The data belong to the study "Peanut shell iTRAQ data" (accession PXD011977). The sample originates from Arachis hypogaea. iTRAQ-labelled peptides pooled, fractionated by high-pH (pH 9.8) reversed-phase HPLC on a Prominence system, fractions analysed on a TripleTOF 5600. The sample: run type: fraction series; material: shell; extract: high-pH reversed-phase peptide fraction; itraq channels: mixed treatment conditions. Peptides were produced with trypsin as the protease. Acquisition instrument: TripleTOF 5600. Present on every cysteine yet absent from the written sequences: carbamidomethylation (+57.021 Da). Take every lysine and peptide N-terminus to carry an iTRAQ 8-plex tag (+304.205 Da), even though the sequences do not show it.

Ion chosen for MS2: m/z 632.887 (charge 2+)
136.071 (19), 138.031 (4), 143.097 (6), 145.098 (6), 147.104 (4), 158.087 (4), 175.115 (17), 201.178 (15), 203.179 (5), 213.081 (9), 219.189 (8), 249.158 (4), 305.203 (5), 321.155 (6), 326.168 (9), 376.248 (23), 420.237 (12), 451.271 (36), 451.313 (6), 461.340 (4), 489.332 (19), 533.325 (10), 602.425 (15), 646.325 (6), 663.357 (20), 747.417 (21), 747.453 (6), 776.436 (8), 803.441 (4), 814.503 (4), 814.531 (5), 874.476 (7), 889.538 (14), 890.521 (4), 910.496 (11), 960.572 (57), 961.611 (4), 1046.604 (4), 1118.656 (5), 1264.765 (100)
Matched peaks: y2-NH3+ 321.155 | b1+ 376.248 | y3+ 451.271 | a2+ 461.340 | b2+ 489.332 | b3+ 602.425 | y5-NH3+ 646.325 | y5+ 663.357 | y6+ 776.436 | b5+ 814.503 | y7+ 889.538 | p+ 1264.765
Best hit: ALIPDLYR, probability 0.99
Modified residues: only the fixed ones | Bonds covered: 4 of 7 | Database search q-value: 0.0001 | Protein match: Dienelactone hydrolase domain-containing protein (Ahy_B03g067178, A0A445A5Z7) | Protein positions: 93-100 | Protein's organism: Arachis hypogaea | Neutral mass: 1263.759 Da | Residues the ladder does not order: P4-D5, L6-R8